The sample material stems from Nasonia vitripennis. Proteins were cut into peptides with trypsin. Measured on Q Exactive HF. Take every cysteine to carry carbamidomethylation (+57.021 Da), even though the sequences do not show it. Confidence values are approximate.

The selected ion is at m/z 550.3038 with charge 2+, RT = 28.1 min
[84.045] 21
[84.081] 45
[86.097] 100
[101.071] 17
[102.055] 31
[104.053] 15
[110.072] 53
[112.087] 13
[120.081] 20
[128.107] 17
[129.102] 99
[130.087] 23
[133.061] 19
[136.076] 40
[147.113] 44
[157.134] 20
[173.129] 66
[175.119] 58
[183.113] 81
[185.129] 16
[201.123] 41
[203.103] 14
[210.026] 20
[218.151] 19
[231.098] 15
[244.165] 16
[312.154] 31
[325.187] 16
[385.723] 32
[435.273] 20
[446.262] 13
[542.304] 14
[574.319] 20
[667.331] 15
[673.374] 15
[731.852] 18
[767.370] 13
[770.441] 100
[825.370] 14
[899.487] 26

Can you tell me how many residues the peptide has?
It contains 10 residues.

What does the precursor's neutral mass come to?
Neutral mass: 1098.593 Da; formula: (m/z − 1.00728) × 2.

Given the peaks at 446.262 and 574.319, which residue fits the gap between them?
Gap of 128.057 observed, consistent with residue mass 128.059 for glutamine (Q).

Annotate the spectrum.
y1 at 147.113 | y2 at 218.151 | y4 at 446.262 | y5 at 574.319 | y7 at 770.441 | y7 2+ at 385.723 | y8 at 899.487 | b2 at 201.123 | y1-H2O at 129.102 | y1-NH3 at 130.087 | b2-H2O at 183.113 | b3-H2O at 312.154 | a2 at 173.129 | int PVQ at 325.187 | imm(E-H2O) at 84.045 | imm(K-NH3) at 84.081 | imm(Q) at 101.071 | imm(E) at 102.055

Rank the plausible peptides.
VTEPVQVEAK (confidence 99%)

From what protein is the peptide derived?
Ensconsin (A0A7M7R2H0), residues 912 to 921 (not unique: other genes encoding it, 16).

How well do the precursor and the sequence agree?
Calculated m/z: 550.3033; error: +0.9 ppm.